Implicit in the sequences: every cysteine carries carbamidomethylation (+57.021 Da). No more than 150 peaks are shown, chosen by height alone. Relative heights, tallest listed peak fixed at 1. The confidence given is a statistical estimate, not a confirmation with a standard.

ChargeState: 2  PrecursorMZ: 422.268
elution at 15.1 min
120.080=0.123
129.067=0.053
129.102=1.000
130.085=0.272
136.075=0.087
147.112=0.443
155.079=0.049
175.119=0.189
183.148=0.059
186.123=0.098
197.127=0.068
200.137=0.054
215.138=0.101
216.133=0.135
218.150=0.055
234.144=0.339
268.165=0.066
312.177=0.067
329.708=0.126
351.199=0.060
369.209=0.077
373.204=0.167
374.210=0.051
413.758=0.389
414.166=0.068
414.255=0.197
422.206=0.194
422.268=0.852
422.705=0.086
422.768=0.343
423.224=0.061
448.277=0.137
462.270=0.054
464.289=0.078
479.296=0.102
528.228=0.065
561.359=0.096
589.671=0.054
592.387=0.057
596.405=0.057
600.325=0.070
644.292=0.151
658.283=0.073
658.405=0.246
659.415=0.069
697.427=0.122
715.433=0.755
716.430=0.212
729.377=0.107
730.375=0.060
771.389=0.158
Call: KGPLTISK (confidence 0.99)
Mods: none
Molecular formula: C38H70N10O11
Theoretical neutral mass: 842.5226 Da
Intensity explained: 70%
Backbone bonds with an ion: 6 of 7
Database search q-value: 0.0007
From protein: GBD/FH3 domain-containing protein (frl-1, A0A7R9SVK3)
Protein positions: 288-295
Taxon: Caenorhabditis elegans
Precursor neutral mass: 842.521 Da
Order not shown by the fragments: T5-I6
Fragment annotation: y1+ at 147.112; y2+ at 234.144; y4+ at 448.277; y5+ at 561.359; y6+ at 658.405; y6++ at 329.708; y7+ at 715.433; b2+ at 186.123; b7+ at 697.427; y1-H2O+ at 129.102; y1-NH3+ at 130.085; y2-H2O+ at 216.133; b5-H2O+ at 479.296; b6-H2O+ at 592.387; prec-NH3++ at 413.758; prec++ at 422.268; internal GP at 155.079; internal LT-H2O at 197.127; internal LT at 215.138; internal GPL at 268.165; internal GPLT at 369.209; prec++ isotope at 422.768; y7+ isotope at 716.430

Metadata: The sample originates from Caenorhabditis elegans. Conditions of this sample: material: embryos; treatment: heat stress (26 °C); extract: GFP-Trap immunoprecipitation. The protease used was trypsin. The peptide ions were fragmented by HCD; the mass spectrometer was Orbitrap Exploris 480.